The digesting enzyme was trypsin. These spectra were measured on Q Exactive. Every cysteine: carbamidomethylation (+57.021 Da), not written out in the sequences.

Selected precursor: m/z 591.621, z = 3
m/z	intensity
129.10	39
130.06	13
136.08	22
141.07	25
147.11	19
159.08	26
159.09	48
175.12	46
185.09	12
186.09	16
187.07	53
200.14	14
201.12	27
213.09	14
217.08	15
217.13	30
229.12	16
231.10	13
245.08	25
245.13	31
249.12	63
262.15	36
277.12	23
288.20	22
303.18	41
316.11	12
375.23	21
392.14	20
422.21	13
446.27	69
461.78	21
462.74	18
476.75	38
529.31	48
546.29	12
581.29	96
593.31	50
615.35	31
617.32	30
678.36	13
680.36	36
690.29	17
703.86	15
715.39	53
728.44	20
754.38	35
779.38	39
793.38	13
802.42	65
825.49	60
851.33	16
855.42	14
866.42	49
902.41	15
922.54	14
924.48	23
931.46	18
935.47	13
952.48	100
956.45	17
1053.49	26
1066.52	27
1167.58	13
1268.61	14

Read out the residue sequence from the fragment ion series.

Converting the precursor at m/z 591.621 (3+) to neutral mass gives 1771.841 Da.

y series, read from the C-terminus, starting from water plus a proton (19.018):
y1 175.12: +156.10 = R
y2 288.20: +113.08 = L/I
y4 546.29: +258.09 = a gap consistent with E + E
y5 617.32: +71.03 = A
y6 754.38: +137.06 = H
y7 855.42: +101.04 = T
y8 952.48: +97.06 = P
y9 1066.52: +114.04 = N
y10 1167.58: +101.06 = T
y11 1268.61: +101.03 = T
Taking the last y ion from MH+ leaves 504.24 = a gap of unknown composition

b series read N-terminus first; origin at a proton (1.007):
b2 277.12: +276.11 = tentatively E + F, order unknown
b3 392.14: +115.02 = D

Between the cleavages of b 392.14 and y 1268.61, by the precursor mass: 113.11 = L/I

Reading, N- to C-terminus: {276.11}DLTTNPTHA{258.09}LR (unresolved stretches are given as masses). L is written for L/I.

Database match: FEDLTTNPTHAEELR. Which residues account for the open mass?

The gap of 276.11 is FE, calculated 276.111.
The gap of 258.09 is EE, calculated 258.085.
Total: 1771.838 Da calculated, 1771.841 Da from the precursor.

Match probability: 0.99
Labelled peaks:
175.12  y1
249.12  a2
277.12  b2
288.20  y2
392.14  b3
476.75  y8 2+
546.29  y4
617.32  y5
754.38  y6
855.42  y7
935.47  y8-NH3
952.48  y8
1066.52  y9
1167.58  y10
1268.61  y11
Probable second peptide in the scan: ADESWM[+15.9949]ALSR/2 at m/z 591.27, with b2 187.07, y2 262.15, b3 316.11, y3 375.23, y4 446.27, y5 593.31, y6 779.38, y7 866.42